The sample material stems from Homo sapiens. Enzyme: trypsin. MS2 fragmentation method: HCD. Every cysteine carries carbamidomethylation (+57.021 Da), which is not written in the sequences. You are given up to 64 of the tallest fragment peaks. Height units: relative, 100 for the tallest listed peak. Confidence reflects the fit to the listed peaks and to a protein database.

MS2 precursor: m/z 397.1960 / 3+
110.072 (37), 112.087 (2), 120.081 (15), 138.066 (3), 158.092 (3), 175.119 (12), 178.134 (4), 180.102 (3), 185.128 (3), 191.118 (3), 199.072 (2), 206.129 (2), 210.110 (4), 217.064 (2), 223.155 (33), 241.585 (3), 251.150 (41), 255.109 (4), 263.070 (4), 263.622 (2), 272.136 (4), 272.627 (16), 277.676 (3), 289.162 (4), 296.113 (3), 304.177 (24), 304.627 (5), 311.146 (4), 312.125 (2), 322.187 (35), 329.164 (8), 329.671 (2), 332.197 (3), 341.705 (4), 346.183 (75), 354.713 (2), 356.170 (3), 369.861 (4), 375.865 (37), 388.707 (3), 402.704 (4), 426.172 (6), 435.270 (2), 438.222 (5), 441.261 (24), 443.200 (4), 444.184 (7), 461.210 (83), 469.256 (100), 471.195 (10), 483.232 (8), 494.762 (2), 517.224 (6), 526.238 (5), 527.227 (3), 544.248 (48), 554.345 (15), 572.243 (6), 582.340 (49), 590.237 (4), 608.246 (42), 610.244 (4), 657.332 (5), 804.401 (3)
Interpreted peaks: 469.26 is b4, 461.21 is y4, 346.18 is y3, 582.34 is b5, 544.25 is y5-CH4SO, 608.25 is y5, 251.15 is b2, 375.87 is p-CH4SO^3, 110.07 is imm H, 322.19 is b3, 223.16 is a2, 441.26 is a4, 304.18 is b3-H2O, 272.63 is y5-CH4SO^2, 554.35 is a5, 120.08 is imm F, 175.12 is y1, 444.18 is y4-NH3, 657.33 is y6-CH4SO, 304.63 is y5^2, 289.16 is y2, 272.14 is y2-NH3, 590.24 is y5-H2O, 443.20 is y4-H2O, 263.07 is internal M(ox)D, 158.09 is y1-NH3, 296.11 is y5-NH3^2, 804.40 is y7-CH4SO, 332.20 is internal IAF, 185.13 is internal IA, 112.09 is imm R-NH3
What it could be:
1) HIAFIM(ox)DGNR (99%)
Mods: oxidation on M6 | Chemical formula: C51H80N16O15S | Bond coverage: 8 of 9 | Source protein: Dehydrodolichyl diphosphate synthase complex subunit DHDDS (DHDDS, Q86SQ9) | Position in protein: 28-37 | Observed mass: 1188.566 Da | Order not shown by the fragments: H1-I2